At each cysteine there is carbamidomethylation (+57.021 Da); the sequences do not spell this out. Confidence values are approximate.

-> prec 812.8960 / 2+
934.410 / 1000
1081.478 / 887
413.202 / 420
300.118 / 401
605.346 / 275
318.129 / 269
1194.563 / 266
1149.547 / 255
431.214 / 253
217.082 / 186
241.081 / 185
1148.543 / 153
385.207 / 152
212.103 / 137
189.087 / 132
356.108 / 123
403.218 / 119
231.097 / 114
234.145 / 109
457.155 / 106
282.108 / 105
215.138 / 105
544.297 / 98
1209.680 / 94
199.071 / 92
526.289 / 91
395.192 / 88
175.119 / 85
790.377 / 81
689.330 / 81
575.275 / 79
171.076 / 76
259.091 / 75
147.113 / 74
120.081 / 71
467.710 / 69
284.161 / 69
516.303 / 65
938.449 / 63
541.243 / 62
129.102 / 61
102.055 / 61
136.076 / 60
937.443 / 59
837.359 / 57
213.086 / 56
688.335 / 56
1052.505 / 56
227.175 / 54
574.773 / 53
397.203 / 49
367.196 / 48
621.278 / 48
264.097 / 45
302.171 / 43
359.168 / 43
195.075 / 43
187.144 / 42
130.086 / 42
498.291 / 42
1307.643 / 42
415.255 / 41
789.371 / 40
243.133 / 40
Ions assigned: 175.12 y1 | 621.28 y5 | 837.36 y7 | 934.41 y8 | 467.71 y8(2+) | 1081.48 y9 | 541.24 y9(2+) | 1194.56 y10 | 1307.64 y11 | 217.08 b2 | 318.13 b3 | 431.21 b4 | 544.30 b5 | 199.07 b2-H2O | 300.12 b3-H2O | 413.20 b4-H2O | 526.29 b5-H2O | 102.06 a1 | 189.09 a2 | 403.22 a4 | 516.30 a5 | 187.14 int. TL-CO | 213.09 int. ET-H2O | 215.14 int. TL | 227.18 int. LI | 231.10 int. ET | 241.08 int. EE-H2O | 259.09 int. EE | 284.16 int. STL-H2O | 302.17 int. STL | 415.26 int. STLI | 120.08 imm F
Possible identities:
1. ESTLIFPSEETSER | probable
Formula: C69H109N17O28 | Explained intensity: 67% | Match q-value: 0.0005 | Neutral mass: 1623.777 Da

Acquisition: Sample: Arabidopsis thaliana. Experimental condition: material: anthers; time: flower stage 12-15; genotype: wild type; extract: anti-FLAG immunoprecipitation. The digestion used trypsin. Setup: LTQ, HCD.